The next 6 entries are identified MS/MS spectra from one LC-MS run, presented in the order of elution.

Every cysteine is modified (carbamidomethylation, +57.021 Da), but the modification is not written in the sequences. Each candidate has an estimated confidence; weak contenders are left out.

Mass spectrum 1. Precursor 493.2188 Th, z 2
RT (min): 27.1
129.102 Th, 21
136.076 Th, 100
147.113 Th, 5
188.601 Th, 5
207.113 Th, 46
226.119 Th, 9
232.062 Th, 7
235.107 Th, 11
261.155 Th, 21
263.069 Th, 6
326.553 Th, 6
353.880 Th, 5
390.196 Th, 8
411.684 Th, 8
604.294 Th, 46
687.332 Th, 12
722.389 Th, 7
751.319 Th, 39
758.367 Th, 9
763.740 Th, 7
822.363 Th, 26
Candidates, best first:
1. YAM(ox)DVENK - 99%
Mods: oxidation on M3
Mass error: +0.8 ppm
Bond coverage: 6 of 7
Fragment matches:
immonium Y 136.08
y5 604.29
a2 207.11
y6 751.32
y7 822.36
y1-18 129.10
y2 261.16
y6-64 687.33
b2 235.11
y7-64 758.37
y3 390.20
y7(2+) 411.68
int M(ox)D 263.07
y1 147.11

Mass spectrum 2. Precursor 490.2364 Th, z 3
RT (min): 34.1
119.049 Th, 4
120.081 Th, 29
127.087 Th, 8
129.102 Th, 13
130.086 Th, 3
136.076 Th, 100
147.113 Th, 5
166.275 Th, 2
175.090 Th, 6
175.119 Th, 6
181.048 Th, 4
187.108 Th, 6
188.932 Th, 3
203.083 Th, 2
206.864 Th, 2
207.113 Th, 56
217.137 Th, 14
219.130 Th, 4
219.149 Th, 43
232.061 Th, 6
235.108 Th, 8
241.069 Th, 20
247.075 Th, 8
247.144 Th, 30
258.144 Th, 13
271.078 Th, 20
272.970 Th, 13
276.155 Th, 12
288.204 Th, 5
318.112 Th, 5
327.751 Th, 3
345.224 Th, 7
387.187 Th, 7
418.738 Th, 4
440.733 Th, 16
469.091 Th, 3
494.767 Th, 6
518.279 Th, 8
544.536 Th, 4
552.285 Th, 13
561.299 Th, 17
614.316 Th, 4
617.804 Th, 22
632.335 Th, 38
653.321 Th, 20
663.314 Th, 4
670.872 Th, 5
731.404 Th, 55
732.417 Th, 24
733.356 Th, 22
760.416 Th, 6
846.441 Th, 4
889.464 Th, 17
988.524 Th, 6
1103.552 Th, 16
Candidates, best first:
1. YAMDVENKIQ(deam)EK - 95%
Mods: deamidation on Q10
Mass error: -2.8 ppm
Bond coverage: 9 of 11
Fragment matches:
immonium Y 136.08
a2 207.11
y10(2+) 617.80
y11(2+) 653.32
y7 889.46
y9 1103.55
y1-18 129.10
y9(2+) 552.29
y2-18 258.14
y2 276.16
y4 518.28
int MD 247.08
b2 235.11
y3-18 387.19
int AM-28 175.09
y8(2+) 494.77
y8 988.52
y6 760.42
int AMD 318.11
y1 147.11
y1-17 130.09
int AM 203.08

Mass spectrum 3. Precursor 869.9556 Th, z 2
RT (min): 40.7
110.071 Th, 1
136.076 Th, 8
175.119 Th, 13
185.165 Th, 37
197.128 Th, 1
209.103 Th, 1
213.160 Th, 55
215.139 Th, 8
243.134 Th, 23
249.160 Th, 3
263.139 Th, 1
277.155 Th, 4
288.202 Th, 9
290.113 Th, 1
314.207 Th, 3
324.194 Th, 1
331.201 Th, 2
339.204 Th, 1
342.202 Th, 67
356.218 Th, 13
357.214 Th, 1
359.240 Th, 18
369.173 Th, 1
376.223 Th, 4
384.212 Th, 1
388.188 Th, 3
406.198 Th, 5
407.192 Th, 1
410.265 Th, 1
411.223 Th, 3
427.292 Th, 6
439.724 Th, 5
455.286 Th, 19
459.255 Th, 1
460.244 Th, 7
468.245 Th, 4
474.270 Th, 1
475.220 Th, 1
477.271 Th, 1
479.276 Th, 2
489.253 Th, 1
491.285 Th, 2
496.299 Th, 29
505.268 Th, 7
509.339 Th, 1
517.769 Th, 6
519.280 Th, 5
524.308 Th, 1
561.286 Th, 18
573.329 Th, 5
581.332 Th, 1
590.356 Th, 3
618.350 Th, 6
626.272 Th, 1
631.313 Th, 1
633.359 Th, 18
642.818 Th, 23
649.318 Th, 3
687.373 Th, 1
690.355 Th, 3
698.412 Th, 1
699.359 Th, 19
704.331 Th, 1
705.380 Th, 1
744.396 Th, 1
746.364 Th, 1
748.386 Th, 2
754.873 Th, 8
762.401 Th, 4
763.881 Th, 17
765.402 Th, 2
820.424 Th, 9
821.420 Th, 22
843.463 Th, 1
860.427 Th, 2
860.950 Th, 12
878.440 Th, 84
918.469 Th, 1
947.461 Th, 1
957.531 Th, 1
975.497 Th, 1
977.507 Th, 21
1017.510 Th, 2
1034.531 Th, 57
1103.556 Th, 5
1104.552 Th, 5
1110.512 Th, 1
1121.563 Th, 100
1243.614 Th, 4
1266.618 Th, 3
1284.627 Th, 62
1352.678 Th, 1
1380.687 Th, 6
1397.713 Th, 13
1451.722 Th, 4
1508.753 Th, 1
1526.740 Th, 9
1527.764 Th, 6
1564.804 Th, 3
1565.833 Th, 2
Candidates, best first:
1. VLELYSGVGGMHHALR - 99%
Mods: none
Mass error: -1.0 ppm
Bond coverage: 14 of 15
Fragment matches:
y11 1121.56
y8 878.44
b3 342.20
y12 1284.63
y10 1034.53
b2 213.16
a2 185.17
y4 496.30
int LE 243.13
y12(2+) 642.82
y7 821.42
y9 977.51
y13(2+) 699.36
b4 455.29
y5 633.36
y11(2+) 561.29
y3 359.24
y14(2+) 763.88
y1 175.12
y13 1397.71
int LEL 356.22
precursor-18(2+) 860.95
y14 1526.74
y2 288.20
y15(2+) 820.42
immonium Y 136.08
int LE-28 215.14
y14-18(2+) 754.87
a4 427.29
b5 618.35
y10(2+) 517.77
y11-18 13C 1104.55
y8(2+) 439.72
int ELY 406.20
y11-18 1103.56
int LELY 519.28
b7 762.40
int LY 277.16
b14 1451.72
b12 1243.61
b15 1564.80
int LY-28 249.16
a5 590.36
y12-18 1266.62
y13-18(2+) 690.36
int ELY-18 388.19
a3 314.21
y4-17 479.28
y10-17 1017.51
int HA 209.10
b6-18 687.37
b7-18 744.40
b3-18 324.19
y9(2+) 489.25
b6 705.38
immonium H 110.07
y14-18 1508.75
b8-18 843.46
int YSGV 407.19

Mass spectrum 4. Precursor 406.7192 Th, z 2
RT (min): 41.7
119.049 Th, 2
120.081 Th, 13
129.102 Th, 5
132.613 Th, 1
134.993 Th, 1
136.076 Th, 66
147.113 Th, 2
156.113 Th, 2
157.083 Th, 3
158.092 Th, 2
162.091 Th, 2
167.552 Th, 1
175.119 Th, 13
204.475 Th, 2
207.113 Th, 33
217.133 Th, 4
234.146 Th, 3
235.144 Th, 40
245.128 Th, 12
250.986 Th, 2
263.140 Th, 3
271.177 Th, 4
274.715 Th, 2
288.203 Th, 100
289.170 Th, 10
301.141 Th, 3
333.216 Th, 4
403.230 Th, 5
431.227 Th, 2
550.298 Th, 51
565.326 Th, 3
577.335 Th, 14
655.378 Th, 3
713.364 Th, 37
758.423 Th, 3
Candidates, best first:
1. VYFDLR - 99%
Mods: none
Mass error: +1.2 ppm
Bond coverage: 5 of 5
Fragment matches:
y2 288.20
immonium Y 136.08
y4 550.30
a2 235.14
y5 713.36
y1 175.12
immonium F 120.08
b2-18 245.13
y3 403.23
y2-17 271.18
b2 263.14
y1-17 158.09

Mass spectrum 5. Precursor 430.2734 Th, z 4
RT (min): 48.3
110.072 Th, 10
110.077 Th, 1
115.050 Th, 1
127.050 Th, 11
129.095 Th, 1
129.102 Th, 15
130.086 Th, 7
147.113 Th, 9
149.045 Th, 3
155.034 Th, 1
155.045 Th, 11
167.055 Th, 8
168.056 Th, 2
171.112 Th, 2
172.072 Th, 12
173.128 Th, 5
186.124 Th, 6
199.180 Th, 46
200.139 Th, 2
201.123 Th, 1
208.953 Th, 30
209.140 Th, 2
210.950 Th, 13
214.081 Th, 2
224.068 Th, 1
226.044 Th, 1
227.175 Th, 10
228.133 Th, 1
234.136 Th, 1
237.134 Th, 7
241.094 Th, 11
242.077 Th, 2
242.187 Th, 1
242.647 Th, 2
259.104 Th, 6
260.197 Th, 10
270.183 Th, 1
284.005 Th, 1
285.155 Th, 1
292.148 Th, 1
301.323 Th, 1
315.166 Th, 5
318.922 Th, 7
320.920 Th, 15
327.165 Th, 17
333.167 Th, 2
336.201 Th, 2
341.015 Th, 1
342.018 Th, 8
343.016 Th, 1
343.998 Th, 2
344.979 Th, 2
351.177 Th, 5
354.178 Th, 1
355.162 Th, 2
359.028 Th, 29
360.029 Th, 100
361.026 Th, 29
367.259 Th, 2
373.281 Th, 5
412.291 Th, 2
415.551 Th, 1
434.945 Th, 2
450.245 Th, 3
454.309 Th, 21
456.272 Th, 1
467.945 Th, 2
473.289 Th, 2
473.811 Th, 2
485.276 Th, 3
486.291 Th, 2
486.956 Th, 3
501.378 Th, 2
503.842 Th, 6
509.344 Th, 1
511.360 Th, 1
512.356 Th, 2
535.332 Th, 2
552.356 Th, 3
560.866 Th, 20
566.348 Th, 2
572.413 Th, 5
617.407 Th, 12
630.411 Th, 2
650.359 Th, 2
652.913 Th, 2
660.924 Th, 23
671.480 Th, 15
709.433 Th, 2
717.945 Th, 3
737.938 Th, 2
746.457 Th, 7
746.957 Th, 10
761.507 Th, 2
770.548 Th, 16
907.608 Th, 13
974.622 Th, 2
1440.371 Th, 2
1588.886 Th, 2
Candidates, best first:
1. LLGNSLNVHVVAKLIK - 99%
Mods: none
Mass error: +1.8 ppm
Bond coverage: 14 of 15
Fragment matches:
a2 199.18
y12(2+) 660.92
y8(2+) 454.31
y10(2+) 560.87
y7 770.55
y6 671.48
y1-18 129.10
y8 907.61
y11(2+) 617.41
int GNS-18 241.09
y14(2+) 13C 746.96
b2 227.18
immonium H 110.07
y2 260.20
y1 147.11
y1-17 130.09
y14(2+) 746.46
int GNS 259.10
y9(2+) 503.84
int NVH 351.18
int NSL 315.17
y5 572.41
y3 373.28
b5 485.28
y13(2+) 717.95
y10-17(2+) 552.36
int NVHV 450.25
y4 501.38
y13-17(2+) 709.43
int VHV 336.20
y14-17(2+) 737.94
int VAKL 412.29
int LGN 285.16
y2-18 242.19
int VVA 270.18

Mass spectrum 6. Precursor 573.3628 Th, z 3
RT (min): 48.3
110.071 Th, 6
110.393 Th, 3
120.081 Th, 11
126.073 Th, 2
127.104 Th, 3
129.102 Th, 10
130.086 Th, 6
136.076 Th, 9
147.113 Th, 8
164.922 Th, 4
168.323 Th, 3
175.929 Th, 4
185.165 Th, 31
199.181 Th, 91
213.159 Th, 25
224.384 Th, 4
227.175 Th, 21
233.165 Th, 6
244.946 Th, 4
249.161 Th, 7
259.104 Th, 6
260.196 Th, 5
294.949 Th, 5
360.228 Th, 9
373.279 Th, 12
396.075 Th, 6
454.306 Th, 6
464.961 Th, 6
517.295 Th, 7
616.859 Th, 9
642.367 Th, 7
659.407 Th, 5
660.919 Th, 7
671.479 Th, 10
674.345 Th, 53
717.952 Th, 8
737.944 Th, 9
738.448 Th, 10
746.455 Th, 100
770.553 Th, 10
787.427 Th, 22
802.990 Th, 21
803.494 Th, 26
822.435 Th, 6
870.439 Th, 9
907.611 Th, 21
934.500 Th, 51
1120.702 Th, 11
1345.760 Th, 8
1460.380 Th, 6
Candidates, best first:
1. LLGNSLNVHVVAKLIK - 99%
Mods: none
Mass error: +3.0 ppm
Bond coverage: 10 of 15
Fragment matches:
y14(2+) 746.46
a2 199.18
y15(2+) 13C 803.49
y15(2+) 802.99
b2 227.18
y8 907.61
y3 373.28
y10 1120.70
y7 770.55
y1-18 129.10
y6 671.48
y14-17(2+) 13C 738.45
y14-17(2+) 737.94
y1 147.11
y12(2+) 660.92
y1-17 130.09
y8(2+) 454.31
immonium H 110.07
int GNS 259.10
y2 260.20

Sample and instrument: Species: Homo sapiens. Digestion protease: trypsin. Dissociation method: HCD.